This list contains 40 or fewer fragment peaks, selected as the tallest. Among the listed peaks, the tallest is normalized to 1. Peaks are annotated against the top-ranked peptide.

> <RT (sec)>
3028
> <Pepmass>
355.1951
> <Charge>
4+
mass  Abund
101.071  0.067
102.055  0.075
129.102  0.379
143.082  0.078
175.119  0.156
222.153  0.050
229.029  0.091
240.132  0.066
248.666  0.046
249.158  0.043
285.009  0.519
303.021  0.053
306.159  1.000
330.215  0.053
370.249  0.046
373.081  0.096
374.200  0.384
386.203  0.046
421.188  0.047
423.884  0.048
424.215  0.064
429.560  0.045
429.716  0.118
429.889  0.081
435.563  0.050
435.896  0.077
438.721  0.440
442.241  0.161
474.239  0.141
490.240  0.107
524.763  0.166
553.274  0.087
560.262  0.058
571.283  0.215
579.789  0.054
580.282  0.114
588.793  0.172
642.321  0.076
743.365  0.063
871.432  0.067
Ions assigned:
- 175.119: y1
- 306.159: y2
- 421.188: y3
- 374.200: y6²⁺
- 438.721: y7²⁺
- 474.239: y8²⁺
- 524.763: y9²⁺
- 588.793: y10²⁺
- 435.563: y11³⁺
- 560.262: y4-NH3
- 429.716: y7-H2O²⁺
- 579.789: y10-H2O²⁺
- 580.282: y10-NH3²⁺
- 442.241: int(GLRD)
- 101.071: Q immonium
- 102.055: E immonium
- 435.896: y11³⁺ isotope
Sequence: IKQTAEGLRDMR, 99%
Chemical formula: C58H104N20O19S
Theoretical neutral mass: 1416.7507 Da
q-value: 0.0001
Protein match: Photosynthetic NDH subunit of lumenal location 2, chloroplastic (PNSL2, Q9XI73)
Observed mass: 1416.751 Da

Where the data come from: Sample origin: Arabidopsis thaliana. Flower buds lysed in Tris/NaCl/Triton buffer; anti-GFP (or anti-HA control) magnetic microbead IP on MACS columns; on-bead elution, trypsin digestion; nanoLC-MS/MS on EASY-nLC 1000 with Q Exactive Plus. Experimental condition: strain: Col-0; material: flower buds. Digestion protease: trypsin.